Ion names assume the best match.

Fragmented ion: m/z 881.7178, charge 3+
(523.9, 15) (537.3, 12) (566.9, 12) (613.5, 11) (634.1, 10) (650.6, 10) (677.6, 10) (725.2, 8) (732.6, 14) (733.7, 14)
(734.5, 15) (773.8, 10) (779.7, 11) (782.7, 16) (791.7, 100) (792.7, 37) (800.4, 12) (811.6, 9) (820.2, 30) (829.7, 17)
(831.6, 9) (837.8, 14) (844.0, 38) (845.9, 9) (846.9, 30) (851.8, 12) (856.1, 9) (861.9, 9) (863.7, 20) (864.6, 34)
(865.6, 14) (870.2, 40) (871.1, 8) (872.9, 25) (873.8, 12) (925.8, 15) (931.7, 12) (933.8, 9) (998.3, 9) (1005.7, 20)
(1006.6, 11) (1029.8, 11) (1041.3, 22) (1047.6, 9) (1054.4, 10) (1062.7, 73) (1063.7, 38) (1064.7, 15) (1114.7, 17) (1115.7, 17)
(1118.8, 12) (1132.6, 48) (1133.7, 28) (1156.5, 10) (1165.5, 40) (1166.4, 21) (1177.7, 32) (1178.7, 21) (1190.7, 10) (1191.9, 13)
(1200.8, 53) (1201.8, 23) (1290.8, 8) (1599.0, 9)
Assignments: none
Proposed sequence: none found
Neutral mass: 2642.132 Da

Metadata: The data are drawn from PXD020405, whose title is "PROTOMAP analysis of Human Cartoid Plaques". The biological source of the sample is Homo sapiens. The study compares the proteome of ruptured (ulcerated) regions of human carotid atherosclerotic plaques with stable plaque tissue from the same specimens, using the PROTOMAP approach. Conditions of this sample: material: carotid atherosclerotic plaque tissue; clinical group: carotid atherosclerosis; method: SDS-PAGE in-gel tryptic digest, label-free LC-MS/MS; fraction: gel band 10. Peptides were generated by digestion with trypsin. Fragmented using CID. Expect fragment mass errors of up to 0.5 m/z.